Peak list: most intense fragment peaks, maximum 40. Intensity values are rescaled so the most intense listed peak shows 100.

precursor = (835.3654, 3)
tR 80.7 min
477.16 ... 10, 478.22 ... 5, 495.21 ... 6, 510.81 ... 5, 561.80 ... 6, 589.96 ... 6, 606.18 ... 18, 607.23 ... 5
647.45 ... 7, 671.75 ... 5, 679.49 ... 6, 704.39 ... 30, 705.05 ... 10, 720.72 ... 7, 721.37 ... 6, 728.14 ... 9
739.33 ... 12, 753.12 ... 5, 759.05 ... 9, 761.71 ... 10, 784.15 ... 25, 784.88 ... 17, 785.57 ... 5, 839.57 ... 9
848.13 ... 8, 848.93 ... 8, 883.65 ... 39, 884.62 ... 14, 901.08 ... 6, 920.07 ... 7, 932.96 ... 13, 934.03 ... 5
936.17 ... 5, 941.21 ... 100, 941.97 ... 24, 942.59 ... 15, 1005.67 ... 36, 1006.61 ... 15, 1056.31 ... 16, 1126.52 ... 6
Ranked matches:
- C[+39.9949]SYTEDAQC[+57.0215]IDGTIEVPKC[+57.0215]FK (0.70)
- other (0.30)
Observed mass: 2503.074 Da
Fragment matches:
y16(2+): 941.21
y15(2+): 883.65
y17(2+): 1005.67
y13(2+): 784.15
b10(2+) or b5-18: 606.18
y18(2+): 1056.31
b6: 739.33
b4-18: 477.16
y19(3+): 759.05
y14(2+): 848.13
y11(2+): 647.45
b4: 495.21
y10(2+): 589.96
y5: 679.49
y8(2+): 510.81

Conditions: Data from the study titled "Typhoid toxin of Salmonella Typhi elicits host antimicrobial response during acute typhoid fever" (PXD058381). The sample comes from Homo sapiens. Experimental condition: material: blood plasma, immunodepleted of 14 abundant proteins. Proteins were cut into peptides with trypsin. Fragment spectra were generated by CID and measured on LTQ Orbitrap Elite. Fragment tolerance: 0.5 m/z.